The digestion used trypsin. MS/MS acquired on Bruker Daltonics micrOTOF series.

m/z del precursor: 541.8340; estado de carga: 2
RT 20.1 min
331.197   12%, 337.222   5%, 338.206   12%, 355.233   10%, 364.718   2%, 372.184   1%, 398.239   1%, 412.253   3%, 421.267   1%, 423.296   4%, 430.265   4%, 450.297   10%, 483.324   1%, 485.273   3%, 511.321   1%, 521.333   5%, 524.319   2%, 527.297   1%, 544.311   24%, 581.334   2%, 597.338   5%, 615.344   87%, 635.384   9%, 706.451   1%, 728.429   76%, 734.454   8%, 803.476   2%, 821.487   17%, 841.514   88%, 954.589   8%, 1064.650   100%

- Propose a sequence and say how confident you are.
  1. QLLLANVSPK	99%

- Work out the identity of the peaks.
  331.20 -> y3, 430.27 -> y4, 544.31 -> y5, 615.34 -> y6, 728.43 -> y7, 364.72 -> y7 2+, 841.51 -> y8, 954.59 -> y9, 355.23 -> b3, 412.25 -> y4-H2O, 597.34 -> y6-H2O, 337.22 -> b3-H2O, 338.21 -> b3-NH3, 635.38 -> b6-H2O, 734.45 -> b7-H2O, 821.49 -> b8-H2O, 398.24 -> int LANV

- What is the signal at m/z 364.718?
  The signal at m/z 364.718 corresponds to y7 2+, namely the last 7 residues (LANVSPK), charge 2+.

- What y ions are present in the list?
  y3, y4, y5, y6, y7, y8 and y9.